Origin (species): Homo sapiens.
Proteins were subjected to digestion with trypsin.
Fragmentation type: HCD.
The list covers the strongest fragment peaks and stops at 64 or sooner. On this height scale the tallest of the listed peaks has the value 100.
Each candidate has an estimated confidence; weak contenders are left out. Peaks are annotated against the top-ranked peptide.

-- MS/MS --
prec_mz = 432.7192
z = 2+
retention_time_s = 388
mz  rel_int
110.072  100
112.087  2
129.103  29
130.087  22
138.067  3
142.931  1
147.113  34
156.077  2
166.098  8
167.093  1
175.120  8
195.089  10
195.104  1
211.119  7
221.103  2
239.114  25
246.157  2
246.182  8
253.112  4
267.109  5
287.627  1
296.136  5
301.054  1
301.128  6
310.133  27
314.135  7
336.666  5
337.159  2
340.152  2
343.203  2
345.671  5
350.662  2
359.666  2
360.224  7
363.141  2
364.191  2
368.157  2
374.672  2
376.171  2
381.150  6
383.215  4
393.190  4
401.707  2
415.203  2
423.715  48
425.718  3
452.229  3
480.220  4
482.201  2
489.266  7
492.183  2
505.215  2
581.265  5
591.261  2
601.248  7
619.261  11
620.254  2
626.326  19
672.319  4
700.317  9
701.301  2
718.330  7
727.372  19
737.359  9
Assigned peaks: y1+ at 147.113, y2+ at 246.182, y3+ at 360.224, y4+ at 489.266, y5+ at 626.326, y6+ at 727.372, y6++ at 364.191, b2+ at 239.114, b3+ at 376.171, b4+ at 505.215, b4++ at 253.112, b5+ at 619.261, b5++ at 310.133, b6+ at 718.330, b6++ at 359.666, y1-H2O+ at 129.103, y1-NH3+ at 130.087, y3-NH3+ at 343.203, b2-H2O+ at 221.103, b5-H2O+ at 601.248, b5-H2O++ at 301.128, b6-H2O+ at 700.317, b6-NH3+ at 701.301, b6-H2O++ at 350.662, a2+ at 211.119, a5+ at 591.261, p-H2O++ at 423.715, internal HE at 267.109, internal HEN-H2O at 363.141, internal THE at 368.157, internal HEN at 381.150, internal HENV at 480.220, internal THEN at 482.201, imm H at 110.072
Possible sequences:
* HTHENVK, probability 0.90
Modifications: none; Elemental formula: C36H57N13O12; Precursor error: -1.3 ppm; Protein's organism: Homo sapiens; Residues whose order the peaks leave open: none